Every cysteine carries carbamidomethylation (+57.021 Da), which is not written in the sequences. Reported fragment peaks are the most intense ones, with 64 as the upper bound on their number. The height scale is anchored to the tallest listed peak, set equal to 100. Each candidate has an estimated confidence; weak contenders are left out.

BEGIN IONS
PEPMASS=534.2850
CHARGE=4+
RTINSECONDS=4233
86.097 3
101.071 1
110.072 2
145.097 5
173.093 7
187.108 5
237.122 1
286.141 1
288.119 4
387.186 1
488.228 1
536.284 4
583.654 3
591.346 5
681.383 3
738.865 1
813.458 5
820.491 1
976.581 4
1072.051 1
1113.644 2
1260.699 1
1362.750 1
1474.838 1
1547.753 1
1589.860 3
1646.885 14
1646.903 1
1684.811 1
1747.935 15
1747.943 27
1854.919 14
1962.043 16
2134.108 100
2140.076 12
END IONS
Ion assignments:
y5	591.346
y7	820.491
y9	976.581
y10	1113.644
y11	1260.699
y12^2	681.383
y13	1474.838
y14	1589.860
y15	1646.885
y16	1747.935
y18	1962.043
b2	173.093
b3	288.119
b4	387.186
b5	488.228
a2	145.097
parent	2134.108
ADV internal	286.141
imm(L/I)	86.097
imm(H)	110.072
Suggested sequence: TADVTGDLTFHGVTKPVTFK
Confidence in the match: confident, 99%
Competing matches: none in contention
Modified residues: none | Formula: C97H152N24O30 | Monoisotopic mass: 2133.1106 Da | Matched intensity: 70% | Residues whose order the peaks leave open: T1-A2, G12-V13, T14-K15, P16-K20

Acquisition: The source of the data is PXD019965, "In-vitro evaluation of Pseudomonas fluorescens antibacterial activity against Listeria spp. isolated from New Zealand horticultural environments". The biological source of the sample is Pseudomonas fluorescens. Recorded for this sample: material: cells; medium: BHI broth; time: 24 h growth; extract: whole-cell lysate, tryptic digest. Proteins were cut into peptides with trypsin. Data acquired on TripleTOF 6600.